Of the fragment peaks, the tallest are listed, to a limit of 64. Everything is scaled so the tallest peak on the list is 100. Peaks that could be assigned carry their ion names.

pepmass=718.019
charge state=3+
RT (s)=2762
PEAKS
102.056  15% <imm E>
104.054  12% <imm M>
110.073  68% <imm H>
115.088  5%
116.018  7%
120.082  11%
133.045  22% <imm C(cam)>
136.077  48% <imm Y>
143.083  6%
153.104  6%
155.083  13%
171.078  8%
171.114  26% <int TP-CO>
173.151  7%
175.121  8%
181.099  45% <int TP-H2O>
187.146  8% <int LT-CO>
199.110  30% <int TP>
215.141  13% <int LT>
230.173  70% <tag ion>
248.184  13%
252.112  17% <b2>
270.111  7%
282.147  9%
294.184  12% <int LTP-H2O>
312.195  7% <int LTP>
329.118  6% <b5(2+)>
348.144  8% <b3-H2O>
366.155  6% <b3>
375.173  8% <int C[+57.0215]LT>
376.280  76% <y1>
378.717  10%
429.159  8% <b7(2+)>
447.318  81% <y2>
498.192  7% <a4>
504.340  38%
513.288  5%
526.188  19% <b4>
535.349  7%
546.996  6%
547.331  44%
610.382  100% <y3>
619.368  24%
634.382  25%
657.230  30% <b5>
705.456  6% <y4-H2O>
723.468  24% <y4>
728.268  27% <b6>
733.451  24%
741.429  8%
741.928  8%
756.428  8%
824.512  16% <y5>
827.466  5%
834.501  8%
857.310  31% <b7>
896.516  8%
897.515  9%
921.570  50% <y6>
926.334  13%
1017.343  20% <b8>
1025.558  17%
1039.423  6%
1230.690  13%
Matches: {"HNNC[+57.0215]MAEC[+57.0215]LTPTIYAK[+229.1629]": "99%"}
Calculated monoisotopic mass: 2151.0114 Da | Cleavages seen: 13 of 15 | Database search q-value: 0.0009 | Source protein: Creatine kinase S-type, mitochondrial (Ckmt2, Q6P8J7) | Precursor neutral mass: 2151.035 Da

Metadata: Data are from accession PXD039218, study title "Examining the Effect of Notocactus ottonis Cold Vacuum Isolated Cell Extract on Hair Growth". The sample: organism: Mus musculus; material: skin; treatment: vehicle (propylene glycol, ethanol, water); time: 1 week; fraction: 4. Enzyme: trypsin. For these measurements the instrument was Q Exactive and fragmentation was done by HCD.